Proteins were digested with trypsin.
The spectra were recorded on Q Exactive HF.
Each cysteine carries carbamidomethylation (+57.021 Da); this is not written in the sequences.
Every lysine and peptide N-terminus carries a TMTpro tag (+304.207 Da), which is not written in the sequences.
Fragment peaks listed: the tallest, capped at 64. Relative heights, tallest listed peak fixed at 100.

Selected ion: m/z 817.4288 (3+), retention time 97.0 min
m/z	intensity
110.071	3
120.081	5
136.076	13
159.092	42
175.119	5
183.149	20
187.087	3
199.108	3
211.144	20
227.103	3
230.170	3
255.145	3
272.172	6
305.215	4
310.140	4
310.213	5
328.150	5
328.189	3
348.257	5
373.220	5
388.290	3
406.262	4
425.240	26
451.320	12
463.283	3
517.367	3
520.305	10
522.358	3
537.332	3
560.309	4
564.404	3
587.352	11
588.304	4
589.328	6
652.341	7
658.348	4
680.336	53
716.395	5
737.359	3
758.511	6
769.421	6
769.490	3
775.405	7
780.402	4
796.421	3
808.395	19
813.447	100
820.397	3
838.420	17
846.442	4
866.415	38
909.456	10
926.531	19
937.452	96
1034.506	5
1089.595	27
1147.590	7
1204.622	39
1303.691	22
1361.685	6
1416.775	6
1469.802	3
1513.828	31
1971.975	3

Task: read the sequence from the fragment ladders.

For the precursor at m/z 817.4288 in charge state 3+, the neutral mass is 2449.265 Da.

In the y series, reading runs from the C-terminus and begins at water plus a proton (19.018):
y1 175.119: +156.101 = R
y2 272.172: +97.053 = P
y3 373.220: +101.048 = T
y5 587.352: +214.132 = perhaps L/I + T (order unknown)
y6 716.395: +129.043 = E
y7 813.447: +97.052 = P
y8 926.531: +113.084 = L/I
y9 1089.595: +163.064 = Y
y10 1204.622: +115.027 = D
y11 1303.691: +99.069 = V
y12 1416.775: +113.084 = L/I
y13 1513.828: +97.053 = P
Subtracting the last y ion from MH+: 936.44 = residues not identified by this step

b series, reading in from the N-terminus, initial value a proton (1.007):
b1 406.262: +405.255 = T with the terminal +304.21
b2 463.283: +57.021 = G
b3 520.305: +57.022 = G
b4 680.336: +160.031 = C(+57.02)
b5 866.415: +186.079 = W
b6 937.452: +71.037 = A
b7 1034.506: +97.054 = P
b8 1147.590: +113.084 = L/I
b10 1361.685: +214.095 = perhaps D + V (order unknown)

These singly charged ions give only part of the sequence: TGGCWAPLVDYLPE[214.132]TPR. Leu and Ile weigh the same, so both are written L.

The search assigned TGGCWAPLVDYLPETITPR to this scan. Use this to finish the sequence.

214.132: TI, 214.132 by calculation
Calculated mass 2449.264 Da; observed 2449.265 Da.

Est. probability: 99%
Fragment matches: 136.076 = Imm-Y, 159.092 = Imm-W, 175.119 = y1, 183.149 = int PL-CO, 199.108 = int TP, 211.144 = int PL, 227.103 = int PE, 255.145 = y2-NH3, 272.172 = y2, 305.215 = intact tag, 310.140 = int PET-H2O, 310.213 = int PLV, 328.150 = int PET, 328.189 = int LVD, 373.220 = y3, 406.262 = b1, 425.240 = int PLVD, 463.283 = b2, 520.305 = b3, 587.352 = y5, 588.304 = int PLVDY, 652.341 = a4, 680.336 = b4, 716.395 = y6, 796.421 = y7-NH3, 813.447 = y7, 838.420 = a5, 866.415 = b5, 909.456 = a6, 926.531 = y8, 937.452 = b6, 1034.506 = b7, 1089.595 = y9, 1147.590 = b8, 1204.622 = y10, 1303.691 = y11, 1361.685 = b10, 1416.775 = y12, 1513.828 = y13